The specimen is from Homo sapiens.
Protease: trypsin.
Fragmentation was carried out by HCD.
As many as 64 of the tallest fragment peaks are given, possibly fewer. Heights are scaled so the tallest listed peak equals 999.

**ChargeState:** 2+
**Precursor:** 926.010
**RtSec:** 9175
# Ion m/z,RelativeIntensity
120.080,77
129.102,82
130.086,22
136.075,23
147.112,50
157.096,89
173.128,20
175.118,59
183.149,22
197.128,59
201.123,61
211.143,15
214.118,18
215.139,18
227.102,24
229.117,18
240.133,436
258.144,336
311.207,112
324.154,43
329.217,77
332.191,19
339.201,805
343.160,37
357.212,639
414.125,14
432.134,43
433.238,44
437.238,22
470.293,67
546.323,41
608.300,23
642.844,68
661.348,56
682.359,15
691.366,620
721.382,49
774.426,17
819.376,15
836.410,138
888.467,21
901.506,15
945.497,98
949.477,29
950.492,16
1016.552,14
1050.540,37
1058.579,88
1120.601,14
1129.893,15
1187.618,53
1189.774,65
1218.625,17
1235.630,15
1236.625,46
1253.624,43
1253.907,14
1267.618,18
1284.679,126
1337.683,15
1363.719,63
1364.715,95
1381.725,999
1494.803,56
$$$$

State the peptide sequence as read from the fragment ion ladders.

Precursor neutral mass is 1850.005 Da (m/z 926.010, charge state 2+).

y ions read from the C-terminal end; the starting point is water plus a proton (19.018):
y1 147.112: +128.094 = K
y3 332.191: +185.079 = a gap, perhaps A + N, or G + Q
y4 433.238: +101.047 = T
y5 546.323: +113.085 = L/I
y6 661.348: +115.025 = D
y7 774.426: +113.078 = L/I
y8 888.467: +114.041 = N
y9 945.497: +57.030 = G
y10 1058.579: +113.082 = L/I
y11 1187.618: +129.039 = E
y12 1284.679: +97.061 = P
y13 1381.725: +97.046 = P
y14 1494.803: +113.078 = L/I
Subtract the last y ion from the whole peptide (MH+): 356.21 = an unassigned stretch

In the b series, reading runs from the N-terminus and begins at a proton (1.007):
b ion 157.096: +156.089 = a gap, perhaps R, or G + V
b ion 258.144: +101.048 = T
b ion 357.212: +99.068 = V
b ion 470.293: +113.081 = L/I

Result: <gap 156.089>TVLPPELGNLDLT<gap 185.079>K, incomplete where a mass is shown. Leu and Ile weigh the same, so both are written L.

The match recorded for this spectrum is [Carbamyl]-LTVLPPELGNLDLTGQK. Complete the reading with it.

Gap 156.089 -> [Carbamyl]-L (156.090)
Gap 185.079 -> GQ (185.080)
Peptide mass: 1850.015 Da (calculated).

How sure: 99%
Fragment annotation: 1381.725 y13; 339.201 b3-H2O; 357.212 b3; 691.366 y13^2; 240.133 b2-H2O; 258.144 b2; 1284.679 y12; 945.497 y9; 1364.715 y13-H2O isotope; 157.096 b1; 1058.579 y10; 129.102 a1; 329.217 a3; 642.844 y12^2; 470.293 b4; 1363.719 y13-H2O; 201.123 int(TV); 197.128 int(LT-H2O); 1494.803 y14; 661.348 y6; 1187.618 y11; 147.112 y1; 433.238 y4; 324.154 int(PPE); 546.323 y5; 343.160 int(NLD); 227.102 int(PE); 608.300 int(PPELGN); 183.149 int(LP-CO); 437.238 int(LPPE); 130.086 y1-NH3; 888.467 y8; 173.128 int(TV-CO); 332.191 y3; 215.139 int(LT); 229.117 int(LD); 774.426 y7; 682.359 y13-H2O^2; 211.143 int(LP)